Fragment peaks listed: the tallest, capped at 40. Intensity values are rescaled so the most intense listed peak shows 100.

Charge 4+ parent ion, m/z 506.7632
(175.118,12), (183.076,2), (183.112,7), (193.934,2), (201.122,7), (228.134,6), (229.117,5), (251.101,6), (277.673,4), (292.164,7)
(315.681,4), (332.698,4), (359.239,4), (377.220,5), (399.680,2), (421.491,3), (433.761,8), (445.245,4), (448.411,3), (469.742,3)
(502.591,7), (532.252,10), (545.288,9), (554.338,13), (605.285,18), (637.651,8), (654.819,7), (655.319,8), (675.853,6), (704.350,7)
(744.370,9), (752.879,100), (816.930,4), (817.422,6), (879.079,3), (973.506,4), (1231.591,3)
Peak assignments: y1 +R at 175.118, y4 +PME at 532.252, y9++ at 605.285, y10++ +V at 654.819, y11++ +V at 704.350, y12++ +P at 752.879, y13++ +K at 816.930, y15+++ +DY at 637.651, b2 +LD at 229.117, y12-NH3++ at 744.370, a2 at 201.122, internal-VQ at 228.134, internal-YK at 292.164, y10++ 13C at 655.319
Top candidate: LDYKPVVQTRYEPMER, probability 0.99
Elemental formula: C90H142N24O27S
Theoretical neutral mass: 2023.0197 Da
Mass error: +2.0 ppm
Bonds covered: 9 of 15
From protein: Succinate dehydrogenase flavoprotein subunit (sdhA, I7FYK4)
Residues: 567-582
Stretches of unproven order: Q8-E12, P13-E15

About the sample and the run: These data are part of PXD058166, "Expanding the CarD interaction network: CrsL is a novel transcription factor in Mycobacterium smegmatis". The biological source of the sample is Mycolicibacterium smegmatis. FLAG pull-downs were used to find interaction partners of the essential transcription factor CarD and of ApeB in Mycobacterium smegmatis. Eluates from CarD-FLAG, ApeB-FLAG and untagged wild-type strains were analysed at exponential and stationary growth phase, one run each. Recorded for this sample: material: cells; genotype: ApeB-FLAG; treatment: anhydrotetracycline induction; dose: 10 ng/mL anhydrotetracycline; time: stationary phase (24 h); medium: Middlebrook 7H9 with 0.2% glycerol and 0.05% Tween 80; extract: anti-FLAG immunoprecipitation eluate. The proteins underwent trypsin digestion. Instrument: Orbitrap Fusion Lumos, HCD.